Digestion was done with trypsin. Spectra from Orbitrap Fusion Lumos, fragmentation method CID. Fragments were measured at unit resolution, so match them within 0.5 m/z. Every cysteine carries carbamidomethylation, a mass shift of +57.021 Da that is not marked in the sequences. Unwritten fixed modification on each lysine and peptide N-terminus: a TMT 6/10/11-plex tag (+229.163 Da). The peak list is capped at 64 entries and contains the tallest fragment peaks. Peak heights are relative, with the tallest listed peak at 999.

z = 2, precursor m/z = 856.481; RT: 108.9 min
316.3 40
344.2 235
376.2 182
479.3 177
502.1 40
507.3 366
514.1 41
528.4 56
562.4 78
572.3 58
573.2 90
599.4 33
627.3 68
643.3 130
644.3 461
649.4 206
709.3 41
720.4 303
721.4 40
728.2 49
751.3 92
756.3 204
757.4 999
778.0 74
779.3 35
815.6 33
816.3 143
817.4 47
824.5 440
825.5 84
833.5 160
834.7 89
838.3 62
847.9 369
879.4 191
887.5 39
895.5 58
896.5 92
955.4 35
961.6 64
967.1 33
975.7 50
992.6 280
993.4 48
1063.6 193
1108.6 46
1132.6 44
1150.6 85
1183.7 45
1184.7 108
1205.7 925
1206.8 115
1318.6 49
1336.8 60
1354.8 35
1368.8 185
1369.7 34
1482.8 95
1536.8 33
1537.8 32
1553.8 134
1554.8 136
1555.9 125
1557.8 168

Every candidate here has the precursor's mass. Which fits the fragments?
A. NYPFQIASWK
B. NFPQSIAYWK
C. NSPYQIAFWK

The answer is A. Ion matches (b and y): 17 for A, 6 for B and 9 for C.

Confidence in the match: 99%
Peak identities: 1205.7 -> y_8, 847.9 -> precursor-H2O 2+, 507.3 -> b_2, 720.4 -> y_4, 992.6 -> b_6, 344.2 -> b_1, 649.4 -> y_3, 1063.6 -> b_7, 879.4 -> b_5, 1368.8 -> y_9, 376.2 -> y_1, 479.3 -> a_2, 833.5 -> y_5, 1206.8 -> y_8 iso1, 751.3 -> b_4, 1150.6 -> b_8, 562.4 -> y_2, 961.6 -> y_6, 1336.8 -> b_9, 1318.6 -> b_9-H2O, 993.4 -> b_6 iso1, 1108.6 -> y_7, 1132.6 -> b_8-H2O, 721.4 -> y_4 iso1, 316.3 -> a_1, 1369.7 -> y_9 iso1, 815.6 -> y_5-H2O